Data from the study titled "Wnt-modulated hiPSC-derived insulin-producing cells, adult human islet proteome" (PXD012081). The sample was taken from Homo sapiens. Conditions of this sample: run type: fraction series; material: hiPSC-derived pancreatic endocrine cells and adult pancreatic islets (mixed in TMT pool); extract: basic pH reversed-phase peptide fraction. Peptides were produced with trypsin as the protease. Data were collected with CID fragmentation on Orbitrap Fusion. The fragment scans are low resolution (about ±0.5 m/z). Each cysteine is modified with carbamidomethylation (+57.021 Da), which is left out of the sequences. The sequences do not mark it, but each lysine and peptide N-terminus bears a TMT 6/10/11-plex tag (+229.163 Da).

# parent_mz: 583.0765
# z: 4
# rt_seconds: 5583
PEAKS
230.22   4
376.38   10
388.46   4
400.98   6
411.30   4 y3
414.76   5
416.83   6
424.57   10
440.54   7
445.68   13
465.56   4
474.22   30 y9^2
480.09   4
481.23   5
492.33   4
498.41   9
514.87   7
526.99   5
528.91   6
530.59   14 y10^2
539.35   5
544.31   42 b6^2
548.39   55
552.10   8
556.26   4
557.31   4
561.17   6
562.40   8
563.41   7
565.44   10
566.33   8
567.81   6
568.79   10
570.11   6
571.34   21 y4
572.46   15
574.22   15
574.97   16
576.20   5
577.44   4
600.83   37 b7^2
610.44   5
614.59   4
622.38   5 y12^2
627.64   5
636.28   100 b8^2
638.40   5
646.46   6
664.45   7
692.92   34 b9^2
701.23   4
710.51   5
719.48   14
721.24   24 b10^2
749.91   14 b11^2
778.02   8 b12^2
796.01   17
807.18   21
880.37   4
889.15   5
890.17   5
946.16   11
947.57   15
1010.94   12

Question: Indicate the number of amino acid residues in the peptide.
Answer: A total of 18 residues.

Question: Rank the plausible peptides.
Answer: ALGKEEIALGGGGFCVHR
Probability: 99%